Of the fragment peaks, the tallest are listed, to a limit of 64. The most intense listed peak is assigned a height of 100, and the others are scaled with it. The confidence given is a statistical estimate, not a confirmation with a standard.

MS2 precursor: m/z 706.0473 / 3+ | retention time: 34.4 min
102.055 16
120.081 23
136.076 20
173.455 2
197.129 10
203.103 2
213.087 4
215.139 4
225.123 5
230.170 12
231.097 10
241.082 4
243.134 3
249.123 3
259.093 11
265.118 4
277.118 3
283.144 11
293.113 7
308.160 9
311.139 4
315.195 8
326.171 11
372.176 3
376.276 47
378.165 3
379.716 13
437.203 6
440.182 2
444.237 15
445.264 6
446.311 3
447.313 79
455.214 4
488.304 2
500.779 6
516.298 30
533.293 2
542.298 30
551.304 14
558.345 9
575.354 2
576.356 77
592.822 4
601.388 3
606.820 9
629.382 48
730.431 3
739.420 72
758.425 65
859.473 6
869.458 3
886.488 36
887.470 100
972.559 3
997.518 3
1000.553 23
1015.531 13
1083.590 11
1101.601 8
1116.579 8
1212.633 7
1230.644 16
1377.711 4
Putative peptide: [+229.1629]-SQALEELTEFYEAK[+229.1629], probability 99%
Modifications: a TMT 6/10/11-plex tag on the N-terminus and a TMT 6/10/11-plex tag on K14 | Formula: C90[13C]8H152N18[15N]2O31 | Calculated mass: 2115.1141 Da | Precursor mass error: +2.8 ppm | Matched intensity: 87% | Backbone bonds with an ion: 12 of 13 | From protein: Cilia- and flagella-associated protein 57 (CFAP57, Q96MR6) | Neutral mass: 2115.120 Da
Ions assigned:
102.055: immonium E
120.081: immonium F
136.076: immonium Y
197.129: int LT-H2O
203.103: int TE-CO
213.087: int TE-H2O
215.139: int LT
225.123: int LE-H2O
230.170: intact tag
231.097: int TE
241.082: int EE-H2O
243.134: int LE
249.123: int EF-CO
259.093: int EE
265.118: int YE-CO
277.118: int EF
283.144: int FY-CO
293.113: int YE
311.139: int FY
372.176: int LEE
376.276: y1+
378.165: int TEF
440.182: int EFY
445.264: b2+
447.313: y2+
488.304: a3+
516.298: b3+
558.345: y3-H2O+
576.356: y3+
601.388: a4+
606.820: y8-NH3++
629.382: b4+
730.431: a5+
739.420: y4+
758.425: b5+
859.473: a6+
869.458: b6-H2O+
886.488: y5+
887.470: b6+
972.559: a7+
997.518: y6-H2O+
1000.553: b7+
1015.531: y6+
1083.590: b8-H2O+
1101.601: b8+
1116.579: y7+
1212.633: b9-H2O+
1230.644: b9+
1377.711: b10+

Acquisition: The sample material stems from Homo sapiens. Experimental condition: material: sperm from semen; clinical group: normal. Cleaved with trypsin. MS instrument: Orbitrap Fusion | fragmentation: HCD.